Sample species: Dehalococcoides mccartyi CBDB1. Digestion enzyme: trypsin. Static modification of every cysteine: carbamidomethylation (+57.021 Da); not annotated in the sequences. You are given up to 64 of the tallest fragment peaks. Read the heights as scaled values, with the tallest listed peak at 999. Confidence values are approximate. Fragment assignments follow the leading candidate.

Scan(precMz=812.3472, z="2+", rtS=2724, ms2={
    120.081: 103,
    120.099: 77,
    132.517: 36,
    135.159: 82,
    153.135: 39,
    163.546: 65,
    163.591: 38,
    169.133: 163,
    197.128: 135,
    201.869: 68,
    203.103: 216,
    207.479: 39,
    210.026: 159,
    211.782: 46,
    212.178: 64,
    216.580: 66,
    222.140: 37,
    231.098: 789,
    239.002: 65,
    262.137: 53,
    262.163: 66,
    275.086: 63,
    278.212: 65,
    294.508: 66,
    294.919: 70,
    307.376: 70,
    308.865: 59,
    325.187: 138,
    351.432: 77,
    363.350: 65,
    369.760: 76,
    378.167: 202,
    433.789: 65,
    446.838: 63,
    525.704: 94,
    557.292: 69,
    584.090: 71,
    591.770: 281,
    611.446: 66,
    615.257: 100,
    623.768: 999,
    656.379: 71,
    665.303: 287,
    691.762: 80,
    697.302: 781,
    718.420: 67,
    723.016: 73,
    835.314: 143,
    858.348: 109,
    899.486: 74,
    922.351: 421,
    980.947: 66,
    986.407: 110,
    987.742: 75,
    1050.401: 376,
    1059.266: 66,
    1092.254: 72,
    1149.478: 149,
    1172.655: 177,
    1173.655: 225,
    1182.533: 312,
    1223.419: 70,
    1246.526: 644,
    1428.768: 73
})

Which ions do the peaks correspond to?
623.768 y_10++; 231.098 b_2+; 697.302 y_11++; 1246.526 y_10+; 922.351 y_7+; 1050.401 y_8+; 1182.533 y_10-CH4SO+; 665.303 y_11-CH4SO++; 591.770 y_10-CH4SO++; 203.103 a_2+; 378.167 b_3+; 169.133 internal PV-CO; 1149.478 y_9+; 835.314 y_6+; 325.187 internal PVQ; 197.128 internal PV; 986.407 y_8-CH4SO+; 858.348 y_7-CH4SO+; 120.081 F immonium; 615.257 y_10-NH3++; 525.704 y_8++

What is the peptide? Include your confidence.
TEFPVQSCM(ox)YM(ox)AK
Certainty: 0.99